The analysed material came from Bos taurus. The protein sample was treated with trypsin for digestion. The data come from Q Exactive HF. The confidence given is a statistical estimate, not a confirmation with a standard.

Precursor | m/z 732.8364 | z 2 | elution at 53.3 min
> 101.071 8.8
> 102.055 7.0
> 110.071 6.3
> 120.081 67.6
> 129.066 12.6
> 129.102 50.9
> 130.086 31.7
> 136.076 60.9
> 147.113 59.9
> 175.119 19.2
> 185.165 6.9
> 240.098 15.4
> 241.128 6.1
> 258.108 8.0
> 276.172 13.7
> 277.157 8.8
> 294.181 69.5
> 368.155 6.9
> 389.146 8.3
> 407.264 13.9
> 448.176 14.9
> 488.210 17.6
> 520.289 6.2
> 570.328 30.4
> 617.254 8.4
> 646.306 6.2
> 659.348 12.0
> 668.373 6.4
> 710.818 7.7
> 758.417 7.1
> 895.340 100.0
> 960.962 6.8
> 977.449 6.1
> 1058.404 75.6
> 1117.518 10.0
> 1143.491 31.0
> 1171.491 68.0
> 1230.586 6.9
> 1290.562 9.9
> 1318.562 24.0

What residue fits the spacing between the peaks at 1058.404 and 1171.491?
The match is leucine or isoleucine (L/I): gap 113.087, residue mass 113.084.

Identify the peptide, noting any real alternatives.
TRDDEYDYLFK, probability 99%

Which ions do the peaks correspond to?
895.34	b(7)
1058.40	b(8)
294.18	y(2)
1171.49	b(9)
120.08	F immonium
136.08	Y immonium
147.11	y(1)
129.10	y(1)-H2O
130.09	y(1)-NH3
1143.49	a(9)
570.33	y(4)
1318.56	b(10)
488.21	b(4)
448.18	b(7)++
407.26	y(3)
276.17	y(2)-H2O
1290.56	a(10)
277.16	y(2)-NH3
617.25	b(5)
102.06	E immonium
241.13	b(2)-NH3
977.45	y(7)

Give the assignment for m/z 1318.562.
Ion: b(10). m/z: 1318.562. Corresponds to the first 10 residues (TRDDEYDYLF), charge 1+.

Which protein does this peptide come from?
Ras-related protein Rab-11B (RAB11B, Q3MHP2), residues 3 to 13; the same sequence is also encoded elsewhere (other genes: 1).